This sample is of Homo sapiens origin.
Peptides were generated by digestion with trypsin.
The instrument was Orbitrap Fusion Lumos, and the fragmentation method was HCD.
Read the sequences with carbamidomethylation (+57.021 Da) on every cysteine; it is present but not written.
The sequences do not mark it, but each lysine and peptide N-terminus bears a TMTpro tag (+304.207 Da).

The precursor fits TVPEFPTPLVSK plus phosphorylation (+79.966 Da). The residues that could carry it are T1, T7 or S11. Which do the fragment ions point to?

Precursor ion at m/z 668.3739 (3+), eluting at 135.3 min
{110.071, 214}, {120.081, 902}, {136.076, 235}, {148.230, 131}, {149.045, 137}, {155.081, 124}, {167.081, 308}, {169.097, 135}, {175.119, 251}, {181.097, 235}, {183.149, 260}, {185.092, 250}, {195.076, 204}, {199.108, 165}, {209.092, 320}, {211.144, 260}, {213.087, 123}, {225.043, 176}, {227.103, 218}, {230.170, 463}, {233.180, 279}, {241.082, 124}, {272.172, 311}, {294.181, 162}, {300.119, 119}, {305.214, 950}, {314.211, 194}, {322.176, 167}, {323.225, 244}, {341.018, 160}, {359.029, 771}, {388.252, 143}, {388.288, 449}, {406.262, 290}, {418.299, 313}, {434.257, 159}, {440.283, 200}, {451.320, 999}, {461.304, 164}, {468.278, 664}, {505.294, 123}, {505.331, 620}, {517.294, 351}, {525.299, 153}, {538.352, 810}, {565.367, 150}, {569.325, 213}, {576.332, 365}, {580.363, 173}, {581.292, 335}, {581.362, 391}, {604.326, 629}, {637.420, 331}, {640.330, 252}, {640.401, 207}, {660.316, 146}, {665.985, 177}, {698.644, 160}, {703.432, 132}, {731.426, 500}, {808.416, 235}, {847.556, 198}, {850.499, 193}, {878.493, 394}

T7 is the site: TVPEFPT[Phospho]PLVSK. Agreement with y_2 at 538.352, y_3 at 637.420 and y_5 at 847.556 is found for T7 but not for S11. b_2 at 505.331, b_4 at 731.426 and b_5 at 878.493 will fit T7 but will not fit T1.

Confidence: confident
Ions assigned:
mz,ion
120.081,imm(F)
305.214,tag ion
406.262,b_1
451.320,y_1
505.331,b_2
538.352,y_2
637.420,y_3
703.432,a_4
731.426,b_4
847.556,y_5
850.499,a_5
878.493,b_5